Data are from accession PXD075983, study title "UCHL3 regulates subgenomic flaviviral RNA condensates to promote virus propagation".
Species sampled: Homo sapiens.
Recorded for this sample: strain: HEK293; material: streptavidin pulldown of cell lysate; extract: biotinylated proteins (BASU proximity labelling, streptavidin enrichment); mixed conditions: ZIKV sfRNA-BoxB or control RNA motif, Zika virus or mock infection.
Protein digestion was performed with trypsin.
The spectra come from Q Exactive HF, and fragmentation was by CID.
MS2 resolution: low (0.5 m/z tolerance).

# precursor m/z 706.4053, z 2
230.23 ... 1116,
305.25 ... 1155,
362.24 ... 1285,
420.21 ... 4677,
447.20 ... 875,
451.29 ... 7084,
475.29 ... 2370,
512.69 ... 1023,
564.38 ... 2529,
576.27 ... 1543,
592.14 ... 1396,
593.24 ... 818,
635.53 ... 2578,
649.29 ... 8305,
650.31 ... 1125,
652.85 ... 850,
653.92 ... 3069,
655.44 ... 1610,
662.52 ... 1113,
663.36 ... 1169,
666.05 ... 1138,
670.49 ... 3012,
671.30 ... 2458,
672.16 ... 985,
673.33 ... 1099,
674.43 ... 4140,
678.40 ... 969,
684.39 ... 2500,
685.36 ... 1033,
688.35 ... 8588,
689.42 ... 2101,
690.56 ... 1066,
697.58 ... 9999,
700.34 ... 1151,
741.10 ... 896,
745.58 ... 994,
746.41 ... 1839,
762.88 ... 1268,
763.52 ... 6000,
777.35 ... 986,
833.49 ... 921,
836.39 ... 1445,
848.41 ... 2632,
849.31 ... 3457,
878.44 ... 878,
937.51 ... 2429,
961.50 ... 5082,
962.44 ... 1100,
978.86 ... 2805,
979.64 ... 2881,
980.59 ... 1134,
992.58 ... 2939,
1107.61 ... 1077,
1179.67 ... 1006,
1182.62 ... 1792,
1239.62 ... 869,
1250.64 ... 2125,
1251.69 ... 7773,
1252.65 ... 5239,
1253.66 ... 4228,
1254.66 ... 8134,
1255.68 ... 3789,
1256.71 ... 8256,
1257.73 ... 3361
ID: (tmtpro)-DNDQAIK(tmtpro)
Reliability: very strong, 99%
Elemental formula: C48[13C]14H104N12[15N]4O20
Calculated mass: 1410.7964 Da
Share of listed intensity explained: 32%
Bonds covered: 6 of 6
Measured neutral mass: 1410.796 Da
Residues the ladder does not order: none
Matched peaks: 451.29 (y1), 564.38 (y2), 635.53 (y3), 763.52 (y4), 878.44 (y5), 992.58 (y6), 420.21 (b1), 649.29 (b3), 777.35 (b4), 848.41 (b5), 961.50 (b6), 697.58 (precursor-H2O(2+)), 650.31 (b3 13C), 962.44 (b6 13C)